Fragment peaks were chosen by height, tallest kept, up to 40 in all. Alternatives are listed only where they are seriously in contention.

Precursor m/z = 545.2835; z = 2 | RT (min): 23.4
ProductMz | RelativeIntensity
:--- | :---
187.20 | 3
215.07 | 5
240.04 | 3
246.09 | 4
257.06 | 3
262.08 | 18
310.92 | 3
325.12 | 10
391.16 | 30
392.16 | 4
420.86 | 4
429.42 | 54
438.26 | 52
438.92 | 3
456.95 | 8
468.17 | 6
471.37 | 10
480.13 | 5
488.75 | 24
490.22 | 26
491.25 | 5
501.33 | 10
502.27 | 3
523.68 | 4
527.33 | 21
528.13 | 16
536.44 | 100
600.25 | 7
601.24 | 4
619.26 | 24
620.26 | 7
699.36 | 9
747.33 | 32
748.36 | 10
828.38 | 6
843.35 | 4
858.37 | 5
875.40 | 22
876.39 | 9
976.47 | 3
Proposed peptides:
  LTQQEVESR (very high)
Mods: none; Molecular formula: C44H76N14O18; Calculated monoisotopic mass: 1088.5462 Da; Precursor mass error: +5.7 ppm; Explained intensity: 82%; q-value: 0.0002
Ion assignments:
mz,ion
536.44,precursor-H2O^2
429.42,y7-H2O^2
438.26,y7^2
747.33,y6
391.16,y3
490.22,y4
488.75,y8^2
619.26,y5
875.40,y7
262.08,y2
471.37,b4
325.12,b3-H2O
748.36,y6 isotope
699.36,b6
876.39,y7 isotope
600.25,b5
620.26,y5 isotope
828.38,b7
215.07,b2
858.37,y7-NH3
491.25,y4 isotope
392.16,y3 isotope
187.20,a2
976.47,y8

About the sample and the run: The sample comes from Acidithiobacillus caldus. Sample conditions: strain: DSM 8584; genome: GCF_000175575.2; setting: axenic continuous culture, 38 °C; medium: Mackintosh basal salt medium with 5 mM potassium tetrathionate, pH 2.0. Digestion: trypsin. Data were collected with CID fragmentation on LTQ Orbitrap Elite. Fragment masses are of low resolution, good to about 0.5 m/z.